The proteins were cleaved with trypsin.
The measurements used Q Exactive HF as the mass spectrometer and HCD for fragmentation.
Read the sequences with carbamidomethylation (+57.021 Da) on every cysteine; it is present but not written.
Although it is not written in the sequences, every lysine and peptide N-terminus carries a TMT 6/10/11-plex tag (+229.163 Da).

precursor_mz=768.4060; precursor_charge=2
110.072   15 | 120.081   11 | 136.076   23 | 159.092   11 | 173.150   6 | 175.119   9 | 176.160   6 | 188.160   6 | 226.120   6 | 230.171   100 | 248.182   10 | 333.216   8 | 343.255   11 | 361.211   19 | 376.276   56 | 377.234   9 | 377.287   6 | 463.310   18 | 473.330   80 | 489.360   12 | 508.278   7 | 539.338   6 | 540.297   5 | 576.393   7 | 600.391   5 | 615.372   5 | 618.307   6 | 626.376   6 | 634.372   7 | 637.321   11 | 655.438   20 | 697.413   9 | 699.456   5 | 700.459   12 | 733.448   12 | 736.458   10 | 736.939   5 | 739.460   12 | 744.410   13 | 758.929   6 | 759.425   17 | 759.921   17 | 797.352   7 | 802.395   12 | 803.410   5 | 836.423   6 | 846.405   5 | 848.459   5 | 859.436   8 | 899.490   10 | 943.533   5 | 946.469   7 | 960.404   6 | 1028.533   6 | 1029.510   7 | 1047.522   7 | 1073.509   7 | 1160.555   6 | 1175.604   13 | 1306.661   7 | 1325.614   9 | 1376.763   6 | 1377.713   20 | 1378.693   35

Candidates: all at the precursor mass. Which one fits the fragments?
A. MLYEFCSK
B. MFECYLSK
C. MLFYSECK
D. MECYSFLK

Pick B, MFECYLSK. Tally of matched b and y ions: 5 for A, 13 for B, 3 for C and 4 for D.

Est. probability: 99%
Ion assignments: 120.081: imm(F), 136.076: imm(Y), 230.171: whole tag, 333.216: a1, 361.211: b1, 376.276: y1, 463.310: y2, 508.278: b2, 576.393: y3, 637.321: b3, 739.460: y4, 797.352: b4, 899.490: y5, 960.404: b5, 1028.533: y6, 1073.509: b6, 1175.604: y7